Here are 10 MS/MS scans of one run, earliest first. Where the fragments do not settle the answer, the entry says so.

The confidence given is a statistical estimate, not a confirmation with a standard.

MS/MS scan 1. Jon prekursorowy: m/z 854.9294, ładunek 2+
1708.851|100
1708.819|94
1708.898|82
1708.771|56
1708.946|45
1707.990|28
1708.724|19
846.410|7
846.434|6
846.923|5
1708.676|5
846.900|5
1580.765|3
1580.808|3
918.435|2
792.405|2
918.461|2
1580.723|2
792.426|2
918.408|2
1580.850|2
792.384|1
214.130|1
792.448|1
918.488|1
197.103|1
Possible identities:
* GRVYYVNHNTRTTQ | low, 60%
Fragment matches: 1708.851 is precursor, 846.410 is precursor-17(2+), 214.130 is b2, 197.103 is b2-17

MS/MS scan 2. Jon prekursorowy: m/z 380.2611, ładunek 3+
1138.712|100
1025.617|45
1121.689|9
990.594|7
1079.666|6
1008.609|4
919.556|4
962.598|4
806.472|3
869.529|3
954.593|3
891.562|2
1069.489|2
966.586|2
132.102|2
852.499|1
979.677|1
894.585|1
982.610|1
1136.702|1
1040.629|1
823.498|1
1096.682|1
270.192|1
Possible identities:
* RPTALKKVIL | low, 60%
Fragment matches: 132.102 is y1, 894.585 is b8

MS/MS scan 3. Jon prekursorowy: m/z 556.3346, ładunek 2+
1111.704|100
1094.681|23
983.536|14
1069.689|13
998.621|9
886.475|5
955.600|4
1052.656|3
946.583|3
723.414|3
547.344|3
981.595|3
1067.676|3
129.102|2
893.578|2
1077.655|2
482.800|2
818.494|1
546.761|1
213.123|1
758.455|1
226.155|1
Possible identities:
* KPQLLKTHF | fairly high, 90%
Chemical formula: C53H86N14O12
From protein: Ryanodine receptor 2 (RYR2, Q92736)
Position in protein: 3311-3319
Fragment matches: 946.583 is b8, 758.455 is y6, 226.155 is b2

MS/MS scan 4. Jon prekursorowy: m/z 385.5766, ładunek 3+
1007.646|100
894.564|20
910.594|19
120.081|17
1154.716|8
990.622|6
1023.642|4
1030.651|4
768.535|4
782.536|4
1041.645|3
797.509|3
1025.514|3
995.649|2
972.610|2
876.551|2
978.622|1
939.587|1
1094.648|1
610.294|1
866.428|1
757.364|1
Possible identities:
* FPQKLRPRL | fairly high, 90%
Chemical formula: C54H91N17O11
From protein: Sacsin (SACS, Q9NZJ4)
Position in protein: 3965-3973
Fragment matches: 1007.646 is y8, 910.594 is y7, 120.081 is imm F, 1154.716 is precursor, 990.622 is y8-17, 782.536 is y6

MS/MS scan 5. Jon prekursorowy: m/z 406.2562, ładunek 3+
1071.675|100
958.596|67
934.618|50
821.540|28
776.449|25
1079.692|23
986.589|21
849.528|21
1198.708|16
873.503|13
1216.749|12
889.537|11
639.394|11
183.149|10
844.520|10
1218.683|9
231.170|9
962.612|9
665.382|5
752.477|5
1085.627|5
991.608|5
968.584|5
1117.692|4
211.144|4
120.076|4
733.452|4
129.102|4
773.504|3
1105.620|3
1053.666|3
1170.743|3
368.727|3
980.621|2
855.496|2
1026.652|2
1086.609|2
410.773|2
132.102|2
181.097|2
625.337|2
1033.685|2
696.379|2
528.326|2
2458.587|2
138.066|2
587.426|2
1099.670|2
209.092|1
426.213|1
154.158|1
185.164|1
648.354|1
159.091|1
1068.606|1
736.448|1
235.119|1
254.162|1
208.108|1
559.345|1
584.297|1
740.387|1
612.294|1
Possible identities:
* HPRISGKPILV | high, 99%
Chemical formula: C56H97N17O13
From protein: ADP-ribosylation factor-like protein 13B (ARL13B, Q3SXY8)
Position in protein: 117-127
Fragment matches: 1071.675 is a10, 958.596 is a9, 776.449 is b7, 1079.692 is y10, 986.589 is b9, 873.503 is b8, 1216.749 is precursor, 231.170 is y2, 968.584 is b9-18, 855.496 is b8-18, 1099.670 is b10, 648.354 is b6, 235.119 is b2

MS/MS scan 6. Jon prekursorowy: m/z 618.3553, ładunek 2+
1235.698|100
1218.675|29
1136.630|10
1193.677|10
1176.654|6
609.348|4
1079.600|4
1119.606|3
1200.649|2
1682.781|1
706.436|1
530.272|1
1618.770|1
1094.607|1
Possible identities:
* RPFERRLYV | fairly high, 90%
Chemical formula: C57H90N18O13
From protein: General transcription factor 3C polypeptide 1 (GTF3C1, Q12789)
Position in protein: 1019-1027
Fragment matches: 1235.698 is precursor, 609.348 is precursor-18(2+), 1079.600 is y8, 706.436 is y5, 530.272 is b4

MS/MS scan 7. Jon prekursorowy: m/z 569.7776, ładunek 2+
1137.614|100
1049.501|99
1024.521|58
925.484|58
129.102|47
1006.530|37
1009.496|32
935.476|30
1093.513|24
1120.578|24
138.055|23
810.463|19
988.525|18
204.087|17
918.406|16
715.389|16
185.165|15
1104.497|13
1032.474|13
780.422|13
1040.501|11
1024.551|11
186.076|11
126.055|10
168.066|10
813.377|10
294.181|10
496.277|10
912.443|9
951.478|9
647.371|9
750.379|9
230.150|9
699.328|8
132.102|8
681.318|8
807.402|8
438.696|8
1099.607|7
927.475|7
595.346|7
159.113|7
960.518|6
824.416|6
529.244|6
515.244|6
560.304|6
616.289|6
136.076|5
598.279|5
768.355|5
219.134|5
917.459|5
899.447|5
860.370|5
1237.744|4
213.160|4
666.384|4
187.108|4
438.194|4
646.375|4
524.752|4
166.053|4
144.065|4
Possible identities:
* NPM[Oxidation]NAVTTKF | fairly high, 90%
Chemical formula: C49H79N13O16S
From protein: pre-mRNA 3' end processing protein WDR33 (WDR33, Q9C0J8)
Position in protein: 101-110
Fragment matches: 1024.521 is y9, 780.422 is y7, 294.181 is y2, 496.277 is y4, 927.475 is y8, 595.346 is y5, 960.518 is y9-64, 666.384 is y6

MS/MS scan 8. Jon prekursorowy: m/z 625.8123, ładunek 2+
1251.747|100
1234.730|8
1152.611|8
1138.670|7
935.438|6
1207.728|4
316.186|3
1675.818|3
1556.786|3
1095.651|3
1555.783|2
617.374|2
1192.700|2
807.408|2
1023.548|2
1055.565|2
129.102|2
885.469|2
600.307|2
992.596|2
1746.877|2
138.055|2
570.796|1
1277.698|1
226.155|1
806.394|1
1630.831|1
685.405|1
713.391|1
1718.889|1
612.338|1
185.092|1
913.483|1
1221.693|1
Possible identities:
* KPHGAWEEPSL | fairly high, 90%
Chemical formula: C57H83N15O17
From protein: B-cell receptor CD22 (CD22, P20273)
Position in protein: 457-467
Fragment matches: 935.438 is b8, 316.186 is y3, 226.155 is b2, 806.394 is b7

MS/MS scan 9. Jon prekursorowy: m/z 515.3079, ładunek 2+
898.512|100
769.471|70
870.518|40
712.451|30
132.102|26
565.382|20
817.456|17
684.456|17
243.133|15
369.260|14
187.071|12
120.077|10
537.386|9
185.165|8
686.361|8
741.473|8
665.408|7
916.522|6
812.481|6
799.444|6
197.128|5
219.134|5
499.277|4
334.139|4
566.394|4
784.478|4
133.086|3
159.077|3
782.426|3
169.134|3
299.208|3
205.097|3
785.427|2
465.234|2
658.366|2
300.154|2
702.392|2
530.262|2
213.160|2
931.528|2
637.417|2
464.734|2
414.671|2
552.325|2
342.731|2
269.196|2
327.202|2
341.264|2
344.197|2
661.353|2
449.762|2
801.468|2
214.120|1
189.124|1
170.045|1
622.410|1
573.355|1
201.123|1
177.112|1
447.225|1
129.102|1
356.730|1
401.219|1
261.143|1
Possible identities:
* LVRPVFGEL | high, 99%
Chemical formula: C49H80N12O12
From protein: Serine/threonine-protein kinase 25 (STK25, O00506)
Position in protein: 361-369
Fragment matches: 898.512 is b8, 769.471 is b7, 870.518 is a8, 712.451 is b6, 132.102 is y1, 565.382 is b5, 817.456 is y7, 684.456 is a6, 243.133 is y2-18, 369.260 is b3, 187.071 is GE internal, 537.386 is a5, 185.165 is a2, 741.473 is a7, 916.522 is y8, 799.444 is y7-18, 197.128 is PV internal, 334.139 is FGE internal, 159.077 is GE-28 internal, 169.134 is PV-28 internal, 205.097 is FG internal, 465.234 is y4, 300.154 is y3-18, 530.262 is PVFGE internal, 213.160 is b2, 341.264 is a3, 344.197 is PVF internal, 661.353 is y6, 449.762 is b8(2+), 447.225 is y4-18, 356.730 is b6(2+), 401.219 is PVFG internal, 261.143 is y2

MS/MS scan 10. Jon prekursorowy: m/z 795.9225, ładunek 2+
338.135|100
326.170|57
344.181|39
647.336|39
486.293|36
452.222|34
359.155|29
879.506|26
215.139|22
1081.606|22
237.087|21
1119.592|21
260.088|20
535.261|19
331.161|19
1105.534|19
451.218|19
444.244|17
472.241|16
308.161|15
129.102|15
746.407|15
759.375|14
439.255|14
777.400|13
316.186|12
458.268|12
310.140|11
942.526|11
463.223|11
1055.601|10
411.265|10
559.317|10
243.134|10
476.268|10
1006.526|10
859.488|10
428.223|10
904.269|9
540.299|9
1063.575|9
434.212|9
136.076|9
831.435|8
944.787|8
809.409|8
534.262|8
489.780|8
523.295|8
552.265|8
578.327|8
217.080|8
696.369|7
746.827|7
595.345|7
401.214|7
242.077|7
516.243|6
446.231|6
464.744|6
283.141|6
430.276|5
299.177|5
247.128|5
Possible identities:
* GSDVIIM[Oxidation]LVGNKTDL | high, 99%
Chemical formula: C68H119N17O24S
Fragment matches: 647.336 is y6, 359.155 is b4, 260.088 is b3, 331.161 is a4, 444.244 is a5, 472.241 is b5, 746.407 is y7, 458.268 is y4-18, 942.526 is y9-64, 476.268 is y4, 1006.526 is y9, 859.488 is y8, 242.077 is b3-18, 247.128 is y2

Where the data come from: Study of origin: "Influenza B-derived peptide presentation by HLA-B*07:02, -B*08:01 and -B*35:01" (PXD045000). This sample is of Homo sapiens origin. Measurement was carried out with no protease digestion. What were the spectra measured on? Q Exactive.